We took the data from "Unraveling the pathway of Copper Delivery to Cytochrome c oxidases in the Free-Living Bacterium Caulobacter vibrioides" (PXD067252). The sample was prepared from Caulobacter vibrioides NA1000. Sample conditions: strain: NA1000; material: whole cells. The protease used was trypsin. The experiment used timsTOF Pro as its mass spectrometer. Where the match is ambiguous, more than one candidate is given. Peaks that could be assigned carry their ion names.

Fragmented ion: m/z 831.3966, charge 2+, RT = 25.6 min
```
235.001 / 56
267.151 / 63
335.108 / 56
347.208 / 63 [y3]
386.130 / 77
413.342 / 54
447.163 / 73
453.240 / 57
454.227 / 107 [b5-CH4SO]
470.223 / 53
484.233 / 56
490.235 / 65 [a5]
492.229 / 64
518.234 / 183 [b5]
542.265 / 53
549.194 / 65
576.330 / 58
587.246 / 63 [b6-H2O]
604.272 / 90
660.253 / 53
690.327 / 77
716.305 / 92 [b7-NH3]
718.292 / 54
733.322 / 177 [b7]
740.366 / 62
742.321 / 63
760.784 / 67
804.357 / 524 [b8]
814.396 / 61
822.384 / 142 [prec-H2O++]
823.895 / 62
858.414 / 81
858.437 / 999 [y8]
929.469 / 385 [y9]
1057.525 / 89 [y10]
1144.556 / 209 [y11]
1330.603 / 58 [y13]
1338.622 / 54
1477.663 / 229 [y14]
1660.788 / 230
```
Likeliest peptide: ALM[Oxidation]DASQAPADDIATR
Estimated probability: 0.90
Modifications: oxidation on M3; Monoisotopic mass: 1660.7726 Da; Error: +3.6 ppm; Explained intensity: 66%; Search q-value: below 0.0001; Protein match: Protein FlaF (flaF, P21295); Position in protein: 12-27